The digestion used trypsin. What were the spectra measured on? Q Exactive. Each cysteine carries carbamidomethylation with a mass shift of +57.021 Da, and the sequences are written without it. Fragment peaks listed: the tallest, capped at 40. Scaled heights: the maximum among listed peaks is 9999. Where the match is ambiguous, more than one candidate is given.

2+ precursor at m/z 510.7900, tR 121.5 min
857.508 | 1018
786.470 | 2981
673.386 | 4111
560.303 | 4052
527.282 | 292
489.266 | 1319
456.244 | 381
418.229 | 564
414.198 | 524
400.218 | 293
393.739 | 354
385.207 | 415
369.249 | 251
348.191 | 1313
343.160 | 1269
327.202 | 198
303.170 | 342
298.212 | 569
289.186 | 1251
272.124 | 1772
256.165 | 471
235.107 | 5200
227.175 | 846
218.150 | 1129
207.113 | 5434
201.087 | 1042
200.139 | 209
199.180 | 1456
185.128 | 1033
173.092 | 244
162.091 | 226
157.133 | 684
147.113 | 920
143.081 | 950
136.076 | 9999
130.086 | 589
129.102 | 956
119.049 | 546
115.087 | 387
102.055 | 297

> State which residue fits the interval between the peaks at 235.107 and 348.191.
The difference is 113.084, which corresponds to leucine or isoleucine (L/I), residue mass 113.084.

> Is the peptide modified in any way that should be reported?
None to report.

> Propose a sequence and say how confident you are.
YAIIAAEAAK
How sure: confident, 99%
Could also be: n/a

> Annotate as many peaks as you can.
immonium E at 102.055, int(AA-CO) at 115.087, y1-H2O at 129.102, y1-NH3 at 130.086, immonium Y at 136.076, int(AA) at 143.081, y1 at 147.113, int(AI-CO) at 157.133, int(AE-CO) at 173.092, int(AI) at 185.128, int(II-CO) at 199.180, y2-H2O at 200.139, int(AE) at 201.087, a2 at 207.113, y2 at 218.150, int(II) at 227.175, b2 at 235.107, int(IAA) at 256.165, int(AAE) at 272.124, y3 at 289.186, int(AII) at 298.212, int(AAEA) at 343.160, b3 at 348.191, int(AIIA) at 369.249, int(IAAE) at 385.207, y8 2+ at 393.739, y4-H2O at 400.218, y4 at 418.229, y5 at 489.266, y6 at 560.303, y7 at 673.386, y8 at 786.470, y9 at 857.508